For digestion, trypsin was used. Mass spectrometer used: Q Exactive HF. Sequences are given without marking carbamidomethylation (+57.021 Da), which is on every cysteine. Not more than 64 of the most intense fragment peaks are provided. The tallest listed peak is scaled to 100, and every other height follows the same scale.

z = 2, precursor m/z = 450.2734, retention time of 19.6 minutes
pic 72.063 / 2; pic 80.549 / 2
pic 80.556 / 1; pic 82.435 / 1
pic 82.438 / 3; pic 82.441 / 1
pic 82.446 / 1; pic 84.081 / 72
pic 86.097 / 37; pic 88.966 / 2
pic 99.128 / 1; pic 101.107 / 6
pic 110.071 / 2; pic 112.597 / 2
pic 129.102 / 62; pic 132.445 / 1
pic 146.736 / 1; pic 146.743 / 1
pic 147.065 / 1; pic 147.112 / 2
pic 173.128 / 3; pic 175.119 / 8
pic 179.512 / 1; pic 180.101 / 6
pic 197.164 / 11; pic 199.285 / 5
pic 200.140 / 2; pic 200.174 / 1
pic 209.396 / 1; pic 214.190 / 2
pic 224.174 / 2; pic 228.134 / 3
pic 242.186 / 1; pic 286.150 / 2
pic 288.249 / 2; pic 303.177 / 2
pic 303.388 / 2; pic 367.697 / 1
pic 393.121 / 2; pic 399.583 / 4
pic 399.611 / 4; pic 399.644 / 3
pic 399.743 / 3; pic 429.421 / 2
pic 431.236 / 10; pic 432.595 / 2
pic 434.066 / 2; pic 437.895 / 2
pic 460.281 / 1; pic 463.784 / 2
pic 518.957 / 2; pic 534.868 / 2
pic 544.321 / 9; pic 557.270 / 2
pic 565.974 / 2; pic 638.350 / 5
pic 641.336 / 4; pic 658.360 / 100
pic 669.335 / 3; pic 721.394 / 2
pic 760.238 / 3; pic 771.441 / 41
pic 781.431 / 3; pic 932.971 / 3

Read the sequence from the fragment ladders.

At charge 2+, a precursor m/z of 450.2734 gives a neutral mass of 898.532 Da.

In the y series, reading runs from the C-terminus and begins at water plus a proton (19.018):
y1 175.119: +156.101 = R
y2 303.177: +128.058 = Q
y3 431.236: +128.059 = Q
y4 544.321: +113.085 = L/I
y5 658.360: +114.039 = N
y6 771.441: +113.081 = L/I
From: last y ion; to: whole peptide (MH+); difference: 128.10 = K

The sequence assigned to this spectrum is KINIQQR, and its computed mass is 898.535 Da. The steps do not tell L from I, so the letters chosen there are not shown by the ladders.

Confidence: 99%
Peak annotations:
ion	m/z
immonium K-NH3	84.081
immonium L/I	86.097
a_1	101.107
y_1	175.119
int. IN-CO	200.140
a_2	214.190
b_2-H2O	224.174
int. IN	228.134
b_2	242.186
y_2-NH3	286.150
y_2	303.177
y_3	431.236
y_4	544.321
y_5-NH3	641.336
y_5	658.360
y_6	771.441